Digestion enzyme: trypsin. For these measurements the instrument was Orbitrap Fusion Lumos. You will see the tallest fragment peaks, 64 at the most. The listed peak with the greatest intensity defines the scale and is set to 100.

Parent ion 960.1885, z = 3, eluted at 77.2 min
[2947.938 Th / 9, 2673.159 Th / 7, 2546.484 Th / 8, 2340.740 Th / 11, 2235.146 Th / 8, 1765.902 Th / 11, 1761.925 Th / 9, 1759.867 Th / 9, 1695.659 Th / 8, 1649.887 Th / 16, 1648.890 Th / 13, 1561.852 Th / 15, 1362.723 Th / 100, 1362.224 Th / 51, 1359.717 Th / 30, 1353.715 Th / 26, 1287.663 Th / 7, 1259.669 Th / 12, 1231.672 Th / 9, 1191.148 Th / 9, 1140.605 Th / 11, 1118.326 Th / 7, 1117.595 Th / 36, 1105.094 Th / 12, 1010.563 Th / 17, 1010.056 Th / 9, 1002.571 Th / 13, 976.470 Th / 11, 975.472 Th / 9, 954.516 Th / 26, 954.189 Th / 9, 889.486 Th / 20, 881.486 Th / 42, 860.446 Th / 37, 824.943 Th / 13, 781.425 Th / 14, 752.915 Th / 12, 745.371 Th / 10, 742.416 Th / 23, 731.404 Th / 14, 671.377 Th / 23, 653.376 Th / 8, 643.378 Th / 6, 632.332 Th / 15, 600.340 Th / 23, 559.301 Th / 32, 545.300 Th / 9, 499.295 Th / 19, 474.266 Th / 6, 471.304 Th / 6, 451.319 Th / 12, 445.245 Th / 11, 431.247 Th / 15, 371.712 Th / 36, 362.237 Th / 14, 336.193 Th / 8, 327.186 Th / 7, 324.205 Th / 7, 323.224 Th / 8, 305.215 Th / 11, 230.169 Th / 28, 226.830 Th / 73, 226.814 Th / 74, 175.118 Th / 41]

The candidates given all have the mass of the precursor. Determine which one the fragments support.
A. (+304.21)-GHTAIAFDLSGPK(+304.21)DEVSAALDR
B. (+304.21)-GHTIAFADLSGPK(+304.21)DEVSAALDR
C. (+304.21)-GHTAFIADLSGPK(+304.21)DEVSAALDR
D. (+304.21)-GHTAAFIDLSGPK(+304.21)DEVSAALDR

Best fit: D

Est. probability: 0.99
Annotated peaks: {"y1": 175.118, "cleaved tag": 305.215, "b4-H2O 2+": 327.186, "b4 2+": 336.193, "b1": 362.237, "b5 2+": 371.712, "b6 2+": 445.245, "a2": 471.304, "y4": 474.266, "b2": 499.295, "y5": 545.300, "b8 2+": 559.301, "b3": 600.340, "y6": 632.332, "b4": 671.377, "y7": 731.404, "b5": 742.416, "y11 2+": 752.915, "y12 2+": 781.425, "y13 2+": 824.943, "y8": 860.446, "y14 2+": 881.486, "b6": 889.486, "p-H2O 3+": 954.189, "p-NH3 3+": 954.516, "y9": 975.472, "y9 13C": 976.470, "b7": 1002.571, "b14 2+": 1010.056, "b14 2+ 13C": 1010.563, "b8": 1117.595, "y12": 1561.852, "y13": 1648.890, "y13 13C": 1649.887}